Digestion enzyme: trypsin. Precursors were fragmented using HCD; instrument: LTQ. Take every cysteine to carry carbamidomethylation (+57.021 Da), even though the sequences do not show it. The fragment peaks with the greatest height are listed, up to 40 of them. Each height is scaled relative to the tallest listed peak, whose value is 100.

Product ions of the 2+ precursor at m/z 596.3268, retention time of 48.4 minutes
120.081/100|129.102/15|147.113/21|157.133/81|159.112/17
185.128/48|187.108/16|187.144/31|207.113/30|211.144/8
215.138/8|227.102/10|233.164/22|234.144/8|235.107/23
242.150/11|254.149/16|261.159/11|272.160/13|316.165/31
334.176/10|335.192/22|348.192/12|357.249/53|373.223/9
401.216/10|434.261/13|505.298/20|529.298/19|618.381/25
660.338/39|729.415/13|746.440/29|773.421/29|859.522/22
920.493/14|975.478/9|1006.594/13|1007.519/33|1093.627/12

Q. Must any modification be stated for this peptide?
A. No, there is none to report.

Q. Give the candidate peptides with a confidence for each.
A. {"ALSFIMGDPIK": "firm"}

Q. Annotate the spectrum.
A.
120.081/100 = immonium F|129.102/15 = y1-H2O|147.113/21 = y1|157.133/81 = a2|159.112/17 = unknown
185.128/48 = b2|187.108/16 = unknown|187.144/31 = unknown|207.113/30 = int(SF-CO)|211.144/8 = int(PI)
215.138/8 = unknown|227.102/10 = unknown|233.164/22 = int(FI-CO)|234.144/8 = unknown|235.107/23 = int(SF)
242.150/11 = unknown|254.149/16 = b3-H2O|261.159/11 = int(FI)|272.160/13 = b3|316.165/31 = unknown
334.176/10 = unknown|335.192/22 = unknown|348.192/12 = int(LSF)|357.249/53 = y3|373.223/9 = unknown
401.216/10 = b4-H2O|434.261/13 = unknown|505.298/20 = unknown|529.298/19 = y5|618.381/25 = unknown
660.338/39 = y6|729.415/13 = unknown|746.440/29 = unknown|773.421/29 = y7|859.522/22 = unknown
920.493/14 = y8|975.478/9 = unknown|1006.594/13 = unknown|1007.519/33 = y9|1093.627/12 = unknown

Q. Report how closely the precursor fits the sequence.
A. The theoretical m/z is 596.3257, which gives an error of +1.8 ppm.